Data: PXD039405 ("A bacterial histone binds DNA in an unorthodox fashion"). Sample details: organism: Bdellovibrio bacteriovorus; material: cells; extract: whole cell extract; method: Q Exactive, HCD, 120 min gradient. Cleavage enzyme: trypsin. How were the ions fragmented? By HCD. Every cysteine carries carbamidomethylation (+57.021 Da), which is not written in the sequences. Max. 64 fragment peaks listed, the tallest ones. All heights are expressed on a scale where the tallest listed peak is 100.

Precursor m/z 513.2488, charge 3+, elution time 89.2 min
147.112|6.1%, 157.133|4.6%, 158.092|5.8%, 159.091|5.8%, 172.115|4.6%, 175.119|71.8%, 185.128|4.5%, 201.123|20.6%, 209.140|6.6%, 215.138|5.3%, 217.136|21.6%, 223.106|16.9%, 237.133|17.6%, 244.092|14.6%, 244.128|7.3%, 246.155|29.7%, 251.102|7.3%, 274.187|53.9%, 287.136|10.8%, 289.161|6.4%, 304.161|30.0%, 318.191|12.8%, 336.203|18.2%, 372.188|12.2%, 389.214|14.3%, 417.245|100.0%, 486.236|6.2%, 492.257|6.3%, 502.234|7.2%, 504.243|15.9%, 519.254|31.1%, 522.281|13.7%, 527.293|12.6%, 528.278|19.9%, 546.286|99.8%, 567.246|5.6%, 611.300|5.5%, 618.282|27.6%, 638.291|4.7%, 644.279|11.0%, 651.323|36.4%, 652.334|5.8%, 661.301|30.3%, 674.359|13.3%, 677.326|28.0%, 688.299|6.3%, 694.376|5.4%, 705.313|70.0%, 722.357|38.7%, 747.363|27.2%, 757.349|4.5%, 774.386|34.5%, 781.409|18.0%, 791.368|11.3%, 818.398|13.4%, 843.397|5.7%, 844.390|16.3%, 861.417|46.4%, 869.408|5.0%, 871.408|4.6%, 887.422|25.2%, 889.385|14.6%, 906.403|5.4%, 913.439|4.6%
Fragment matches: 158.092 is y1-NH3 | 175.119 is y1 | 244.092 is internal DQ | 244.128 is b2 | 287.136 is y2-NH3 | 304.161 is y2 | 372.188 is b3 | 417.245 is y3 | 519.254 is b4 | 528.278 is y4-H2O | 546.286 is y4 | 677.326 is y5 | 705.313 is y11++ | 747.363 is b6 | 791.368 is y6 | 843.397 is b7-H2O | 906.403 is y7
Sequence: KDQFLDNMELER [confident]
Elemental formula: C65H104N18O23S | Monoisotopic mass: 1536.7242 Da | Error: +0.2 ppm | From protein: Elongation factor 4 (lepA, P60930) | Precursor neutral mass: 1536.725 Da
Probably mixed in: HVVWEALSNDDVR, 3+, precursor 513.92. Ions: 237.133 is b2 | 274.187 is y2 | 336.203 is b3 | 389.214 is y3 | 504.243 is y4 | 522.281 is b4 | 618.282 is y5 | 651.323 is b5 | 722.357 is b6 | 818.398 is y7